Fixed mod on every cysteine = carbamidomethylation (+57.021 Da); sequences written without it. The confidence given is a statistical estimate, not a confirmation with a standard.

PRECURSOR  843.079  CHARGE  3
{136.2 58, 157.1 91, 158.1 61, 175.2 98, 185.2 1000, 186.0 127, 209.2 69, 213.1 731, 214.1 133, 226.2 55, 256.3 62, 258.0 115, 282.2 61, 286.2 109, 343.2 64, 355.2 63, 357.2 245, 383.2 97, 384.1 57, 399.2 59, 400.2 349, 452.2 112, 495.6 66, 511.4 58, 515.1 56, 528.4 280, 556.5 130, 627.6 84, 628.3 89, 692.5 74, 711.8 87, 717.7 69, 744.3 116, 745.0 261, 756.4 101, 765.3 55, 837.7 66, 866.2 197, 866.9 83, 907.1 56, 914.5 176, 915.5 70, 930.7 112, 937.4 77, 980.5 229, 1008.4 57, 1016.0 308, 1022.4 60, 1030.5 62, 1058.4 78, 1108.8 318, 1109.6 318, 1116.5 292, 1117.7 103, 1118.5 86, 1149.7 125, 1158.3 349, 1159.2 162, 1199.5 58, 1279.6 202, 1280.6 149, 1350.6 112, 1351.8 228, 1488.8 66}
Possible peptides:
- IVVGEAVEGWHAYSDASEVQPQR | 99%
Mods: none; Theoretical neutral mass: 2526.2139 Da; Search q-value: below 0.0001; Taxon: Mycolicibacterium smegmatis; Neutral mass: 2526.215 Da
Fragment assignments:
{136.2 58 imm Y, 157.1 91 y1-H2O, 158.1 61 n/a, 175.2 98 y1, 185.2 1000 a2, 186.0 127 n/a, 209.2 69 n/a, 213.1 731 b2, 214.1 133 n/a, 226.2 55 n/a, 256.3 62 n/a, 258.0 115 n/a, 282.2 61 n/a, 286.2 109 y2-NH3, 343.2 64 n/a, 355.2 63 n/a, 357.2 245 n/a, 383.2 97 y3-NH3, 384.1 57 n/a, 399.2 59 n/a, 400.2 349 y3, 452.2 112 n/a, 495.6 66 n/a, 511.4 58 y4-NH3, 515.1 56 n/a, 528.4 280 y4, 556.5 130 n/a, 627.6 84 y5, 628.3 89 n/a, 692.5 74 n/a, 711.8 87 n/a, 717.7 69 n/a, 744.3 116 y13(2+), 745.0 261 n/a, 756.4 101 y6, 765.3 55 n/a, 837.7 66 n/a, 866.2 197 y15(2+), 866.9 83 n/a, 907.1 56 n/a, 914.5 176 y8, 915.5 70 y8 isotope, 930.7 112 y16(2+), 937.4 77 n/a, 980.5 229 n/a, 1008.4 57 n/a, 1016.0 308 y18(2+), 1022.4 60 n/a, 1030.5 62 n/a, 1058.4 78 n/a, 1108.8 318 y20(2+), 1109.6 318 n/a, 1116.5 292 y10, 1117.7 103 y10 isotope, 1118.5 86 n/a, 1149.7 125 n/a, 1158.3 349 y21(2+), 1159.2 162 n/a, 1199.5 58 n/a, 1279.6 202 y11, 1280.6 149 y11 isotope, 1350.6 112 y12, 1351.8 228 n/a, 1488.8 66 n/a}

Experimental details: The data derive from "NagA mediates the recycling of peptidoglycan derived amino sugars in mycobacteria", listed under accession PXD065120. organism=Mycolicibacterium smegmatis. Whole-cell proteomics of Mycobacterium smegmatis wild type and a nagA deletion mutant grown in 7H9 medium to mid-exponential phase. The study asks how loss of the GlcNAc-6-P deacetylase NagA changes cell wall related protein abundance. Sample conditions: material: whole cells; medium: Middlebrook 7H9; time: mid-exponential phase (OD600 0.8); genotype: nagA deletion mutant. Enzyme used for proteolysis: trypsin. Run on Orbitrap Fusion. Fragments were measured at unit resolution, so match them within 0.5 m/z.